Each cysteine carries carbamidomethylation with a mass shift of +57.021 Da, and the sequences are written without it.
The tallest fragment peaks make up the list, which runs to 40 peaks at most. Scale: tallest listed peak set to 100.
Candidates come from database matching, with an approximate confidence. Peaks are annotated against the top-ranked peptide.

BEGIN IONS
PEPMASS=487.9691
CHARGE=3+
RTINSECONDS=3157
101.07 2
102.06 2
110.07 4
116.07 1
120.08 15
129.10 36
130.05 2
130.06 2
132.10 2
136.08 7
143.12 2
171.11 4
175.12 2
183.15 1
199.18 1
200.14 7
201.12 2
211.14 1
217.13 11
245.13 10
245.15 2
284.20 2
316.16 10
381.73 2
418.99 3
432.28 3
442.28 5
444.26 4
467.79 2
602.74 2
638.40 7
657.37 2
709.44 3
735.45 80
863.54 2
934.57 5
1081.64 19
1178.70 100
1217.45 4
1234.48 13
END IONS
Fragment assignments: 175.12 (y1 +R); 442.28 (y4 +GPL); 638.40 (y6 +PV); 735.45 (y7 +P); 863.54 (y8 +K); 432.28 (y8 2+); 934.57 (y9 +A); 467.79 (y9 2+); 1081.64 (y10 +F); 1178.70 (y11 +P); 171.11 (b2 +LG); 284.20 (b3 +I); 709.44 (b7-H2O); 143.12 (a2); 183.15 (int(IP-CO)); 200.14 (int(AK)); 211.14 (int(IP)); 217.13 (int(PF-CO)); 245.13 (int(PF)); 316.16 (int(PFA)); 444.26 (int(PFAK)); 120.08 (imm F)
Match: LGIPFAKPPVGPLR (very strong, 99%)
Matched intensity: 77%
Cleavages seen: 9 of 13
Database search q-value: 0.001

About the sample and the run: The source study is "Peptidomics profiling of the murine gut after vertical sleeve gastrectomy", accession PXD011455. In terms of species, the sample is from Mus musculus. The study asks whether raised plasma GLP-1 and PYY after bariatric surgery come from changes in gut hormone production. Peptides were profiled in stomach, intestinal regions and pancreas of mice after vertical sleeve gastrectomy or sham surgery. The analysis was done without digesting the sample with a protease. The mass spectrometer was Q Exactive.